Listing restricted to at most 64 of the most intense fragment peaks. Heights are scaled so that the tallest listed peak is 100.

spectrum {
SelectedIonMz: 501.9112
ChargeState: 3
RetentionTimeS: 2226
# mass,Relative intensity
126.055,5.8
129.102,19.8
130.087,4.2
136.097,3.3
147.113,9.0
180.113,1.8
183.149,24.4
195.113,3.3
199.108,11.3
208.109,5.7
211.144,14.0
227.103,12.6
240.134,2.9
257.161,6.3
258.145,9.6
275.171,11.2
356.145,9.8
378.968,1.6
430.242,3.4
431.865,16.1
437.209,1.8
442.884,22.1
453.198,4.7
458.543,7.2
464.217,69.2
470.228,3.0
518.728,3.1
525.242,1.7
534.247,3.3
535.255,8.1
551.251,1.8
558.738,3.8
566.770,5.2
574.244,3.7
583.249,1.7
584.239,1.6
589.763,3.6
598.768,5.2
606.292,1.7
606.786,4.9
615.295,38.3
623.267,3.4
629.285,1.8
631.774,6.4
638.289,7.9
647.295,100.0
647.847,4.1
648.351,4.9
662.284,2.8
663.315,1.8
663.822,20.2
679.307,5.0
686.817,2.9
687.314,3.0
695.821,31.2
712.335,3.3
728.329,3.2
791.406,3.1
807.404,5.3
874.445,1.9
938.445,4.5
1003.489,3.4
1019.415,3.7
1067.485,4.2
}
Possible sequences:
1. IPPEEMKQM[Oxidation]EQK (90%)
2. IPPEEM[Oxidation]KQMEQK (5%)
The doubt is over which residue is modified.
Calculated monoisotopic mass: 1502.7109 Da; Bonds covered: 10 of 11; Source protein: Cytoplasmic dynein 1 light intermediate chain 1 (DYNC1LI1, Q9Y6G9); Location: 178-189; Protein's organism: Homo sapiens; Order taken from the database: M9-E10
Peaks accounted for (top candidate):
147.11,y1
275.17,y2
551.25,y4
679.31,y5
807.40,y6
938.45,y7
1067.49,y8
534.25,y8^2+
598.77,y9^2+
647.30,y10^2+
431.87,y10^3+
695.82,y11^2+
464.22,y11^3+
211.14,b2
129.10,y1-18
130.09,y1-17
257.16,y2-18
258.15,y2-17
662.28,y5-17
874.45,y7-64
1003.49,y8-64
525.24,y8-18^2+
566.77,y9-64^2+
589.76,y9-18^2+
615.30,y10-64^2+
638.29,y10-18^2+
663.82,y11-64^2+
686.82,y11-18^2+
687.31,y11-17^2+
183.15,a2
195.11,internal-PP
199.11,internal-PE-28
227.10,internal-PE
356.15,internal-PEE
453.20,internal-PPEE
584.24,internal-PPEEM
712.34,internal-PPEEMK

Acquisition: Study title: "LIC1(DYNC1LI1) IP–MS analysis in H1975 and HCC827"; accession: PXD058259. Organism: Homo sapiens. Conditions of this sample: strain: NCI-H1975; material: cell lysate immunoprecipitate; extract: anti-V5 immunoprecipitation, in-gel digest. Digestion: trypsin. Fragmentation: HCD.